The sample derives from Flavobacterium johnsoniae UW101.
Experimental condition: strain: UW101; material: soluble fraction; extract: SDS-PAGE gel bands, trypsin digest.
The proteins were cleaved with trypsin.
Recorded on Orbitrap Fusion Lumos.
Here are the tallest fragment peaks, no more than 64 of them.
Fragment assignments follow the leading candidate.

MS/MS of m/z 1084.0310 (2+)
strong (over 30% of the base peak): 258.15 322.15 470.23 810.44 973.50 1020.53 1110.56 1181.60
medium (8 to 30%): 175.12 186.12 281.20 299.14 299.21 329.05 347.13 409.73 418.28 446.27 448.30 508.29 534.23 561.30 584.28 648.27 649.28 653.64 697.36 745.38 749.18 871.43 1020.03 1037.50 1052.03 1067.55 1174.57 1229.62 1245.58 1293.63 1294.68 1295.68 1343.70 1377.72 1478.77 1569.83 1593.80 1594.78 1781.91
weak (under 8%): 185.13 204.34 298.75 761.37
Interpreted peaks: 175.12 (y1 +R), 322.15 (y2 +M[Oxidation]), 534.23 (y4 +PD), 648.27 (y5 +N), 761.37 (y6 +I), 1037.50 (y8 +YL), 1174.57 (y9 +H), 1245.58 (y10 +A), 186.12 (b2 +GK), 299.21 (b3 +L), 446.27 (b4 +F), 561.30 (b5 +D), 1293.63 (b11), 258.15 (y2-CH4SO), 470.23 (y4-CH4SO), 584.28 (y5-CH4SO), 697.36 (y6-CH4SO), 810.44 (y7-CH4SO), 973.50 (y8-CH4SO), 1110.56 (y9-CH4SO), 1181.60 (y10-CH4SO), 1294.68 (y11-CH4SO), 281.20 (b3-H2O), 745.38 (b7-CH4SO), 1229.62 (b11-CH4SO), 1569.83 (b14-CH4SO), 1781.91 (b16-CH4SO), 418.28 (a4), 1052.03 (parent-CH4SO++), 1295.68 (y11-CH4SO isotope)
Putative IDs: {"GKLFDTM[Oxidation]IAHYLINPDM[Oxidation]R": "99%"}
Elemental formula: C96H151N25O28S2 | Precursor mass error: -5.9 ppm | Explained intensity: 77% | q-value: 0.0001 | Species: Flavobacterium johnsoniae | Measured neutral mass: 2166.047 Da